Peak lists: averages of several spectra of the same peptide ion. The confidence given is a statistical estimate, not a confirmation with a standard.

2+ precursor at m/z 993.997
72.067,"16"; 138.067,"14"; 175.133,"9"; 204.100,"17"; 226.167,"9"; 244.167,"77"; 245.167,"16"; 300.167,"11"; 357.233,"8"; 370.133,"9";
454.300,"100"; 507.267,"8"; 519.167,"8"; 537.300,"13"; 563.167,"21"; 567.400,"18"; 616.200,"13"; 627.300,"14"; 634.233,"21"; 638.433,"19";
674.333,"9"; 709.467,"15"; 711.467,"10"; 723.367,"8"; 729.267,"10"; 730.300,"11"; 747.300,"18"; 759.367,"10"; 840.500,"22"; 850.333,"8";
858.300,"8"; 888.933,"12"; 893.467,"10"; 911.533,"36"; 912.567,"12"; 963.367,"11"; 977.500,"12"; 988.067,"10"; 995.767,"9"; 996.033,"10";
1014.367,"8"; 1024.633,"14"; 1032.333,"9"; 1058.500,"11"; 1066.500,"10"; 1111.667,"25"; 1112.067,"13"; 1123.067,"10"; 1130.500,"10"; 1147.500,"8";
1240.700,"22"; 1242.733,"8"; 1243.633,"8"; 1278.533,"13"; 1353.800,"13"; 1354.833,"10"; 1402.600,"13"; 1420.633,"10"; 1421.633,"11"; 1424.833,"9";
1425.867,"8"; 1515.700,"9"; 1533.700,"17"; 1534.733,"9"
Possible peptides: {"GTDEC(cam)AIESIAMAAIPIPK": 0.99}
Mods: carbamidomethylation on C5 | Monoisotopic mass: 1985.9802 Da | Protein: Dipeptidyl peptidase 1 (Ctsc, P80067) | Order taken from the database: G1-C5, P16-I17, P18-K19
Matched peaks: 454.300 [y4], 244.167 [y2], 911.533 [y9], 1111.667 [y11], 840.500 [y8], 1240.700 [y12], 634.233 [b6], 563.167 [b5], 638.433 [y6], 747.300 [b7], 567.400 [y5], 1533.700 [b15], 245.167 [y2 isotope], 709.467 [y7], 1024.633 [y10], 616.200 [b6-H2O], 1402.600 [b14-H2O], 1278.533 [b12], 1353.800 [y13], 1421.633 [b14 isotope], 963.367 [b9], 729.267 [b7-H2O], 1420.633 [b14], 1424.833 [y14], 1515.700 [b15-H2O], 1147.500 [b11], 858.300 [b8-H2O]

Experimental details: Sample source (organism): Rattus norvegicus. The data were collected using CID fragmentation.